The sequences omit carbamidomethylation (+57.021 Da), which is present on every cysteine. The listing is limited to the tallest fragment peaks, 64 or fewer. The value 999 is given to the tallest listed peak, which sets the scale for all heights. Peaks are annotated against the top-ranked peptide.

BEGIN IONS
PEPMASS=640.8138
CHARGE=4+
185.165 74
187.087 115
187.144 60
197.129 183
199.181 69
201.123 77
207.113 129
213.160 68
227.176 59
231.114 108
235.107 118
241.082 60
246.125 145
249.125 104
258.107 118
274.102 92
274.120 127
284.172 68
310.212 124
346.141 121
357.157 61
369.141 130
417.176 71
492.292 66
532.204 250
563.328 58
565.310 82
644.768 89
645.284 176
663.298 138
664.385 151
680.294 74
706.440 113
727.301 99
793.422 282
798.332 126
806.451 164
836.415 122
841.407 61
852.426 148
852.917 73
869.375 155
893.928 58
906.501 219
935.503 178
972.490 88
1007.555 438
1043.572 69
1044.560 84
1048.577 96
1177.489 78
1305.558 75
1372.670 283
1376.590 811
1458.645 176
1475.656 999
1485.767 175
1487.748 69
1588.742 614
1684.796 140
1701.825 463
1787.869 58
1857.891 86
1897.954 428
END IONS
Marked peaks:
- 185.165: internal VL-CO
- 197.129: internal PV
- 199.181: internal LI-CO
- 207.113: internal FS-CO
- 213.160: internal VL
- 227.176: internal LI
- 235.107: internal FS
- 249.125: a2
- 274.102: internal SAD
- 284.172: y2
- 310.212: internal IPV
- 346.141: b3-H2O
- 417.176: b4-H2O
- 532.204: b5-H2O
- 644.768: y11-NH3^2
- 645.284: b6-H2O
- 663.298: b6
- 680.294: y12-NH3^2
- 727.301: y5
- 798.332: y6
- 841.407: b8-H2O
- 869.375: y7
- 972.490: b9
- 1177.489: y10
- 1305.558: y11
- 1376.590: y12
- 1458.645: y13-NH3
- 1475.656: y13
- 1588.742: y14
- 1684.796: y15-NH3
- 1701.825: y15
- 1897.954: y17
Ranked matches: {"EFSADIPVLIVAQNGHAAWCN(-nh3)HK": "75%"}
Precursor neutral mass: 2559.226 Da

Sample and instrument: Sample source (organism): Nematostella vectensis. The digestion used trypsin. Spectra from Q Exactive. Fragment peaks have been charge-reduced to 1+ wherever their charge could be determined.